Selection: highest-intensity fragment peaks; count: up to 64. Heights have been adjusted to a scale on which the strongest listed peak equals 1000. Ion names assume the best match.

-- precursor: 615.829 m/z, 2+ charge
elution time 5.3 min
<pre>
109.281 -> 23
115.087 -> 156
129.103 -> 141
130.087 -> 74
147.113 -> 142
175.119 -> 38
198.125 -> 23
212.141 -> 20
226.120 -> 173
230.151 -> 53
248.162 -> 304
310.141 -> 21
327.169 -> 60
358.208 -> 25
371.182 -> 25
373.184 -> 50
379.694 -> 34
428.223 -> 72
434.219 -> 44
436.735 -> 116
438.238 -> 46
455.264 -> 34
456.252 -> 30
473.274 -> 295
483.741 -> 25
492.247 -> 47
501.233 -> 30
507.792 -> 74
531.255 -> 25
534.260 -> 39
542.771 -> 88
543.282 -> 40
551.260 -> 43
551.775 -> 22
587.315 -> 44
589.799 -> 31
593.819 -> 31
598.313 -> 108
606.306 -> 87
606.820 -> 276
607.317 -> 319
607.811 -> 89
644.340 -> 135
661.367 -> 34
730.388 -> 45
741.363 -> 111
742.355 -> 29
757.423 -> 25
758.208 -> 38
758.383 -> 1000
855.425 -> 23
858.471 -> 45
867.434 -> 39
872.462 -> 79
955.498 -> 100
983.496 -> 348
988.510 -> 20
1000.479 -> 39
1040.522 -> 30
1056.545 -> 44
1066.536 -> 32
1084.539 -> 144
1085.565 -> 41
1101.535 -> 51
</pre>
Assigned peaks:
y1+ +K 147.113
y2+ +T 248.162
y4+ +PQ 473.274
y5+ +N 587.315
y7+ +GL 757.423
y8+ +T 858.471
y9++ +R 507.792
b3+ +SER 373.184
b5+ +TG 531.255
b6+ +L 644.340
b7+ +N 758.383
b7++ 379.694
b8+ +P 855.425
b8++ 428.223
b9+ +Q 983.496
b9++ 492.247
b10+ +T 1084.539
b10++ 542.771
y1-H2O+ 129.103
y1-NH3+ 130.087
y2-H2O+ 230.151
y3-H2O+ 358.208
y4-H2O+ 455.264
y4-NH3+ 456.252
b7-NH3+ 741.363
b7-NH3++ 371.182
b9-NH3++ 483.741
b10-H2O+ 1066.536
b10-NH3++ 534.260
a7+ 730.388
a9+ 955.498
a10+ 1056.545
precursor-H2O++ 606.820
precursor-NH3++ 607.317
internal PQ-CO 198.125
internal PQ 226.120
internal PQT 327.169
Candidate sequences: {"SERTGLNPQTK": "99%"}
Modifications: none
Monoisotopic mass: 1229.6364 Da
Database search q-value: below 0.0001
Observed mass: 1229.643 Da

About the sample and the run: Source species: Acididesulfobacillus acetoxydans. Experimental condition: strain: DSM 29876; material: cells; medium: anoxic basal medium with glycerol and yeast extract; time: mid-exponential phase; treatment: sulfate as electron acceptor (20 mM sulfate). Digestion enzyme: trypsin. MS/MS on Orbitrap Exploris 480, fragmentation by HCD.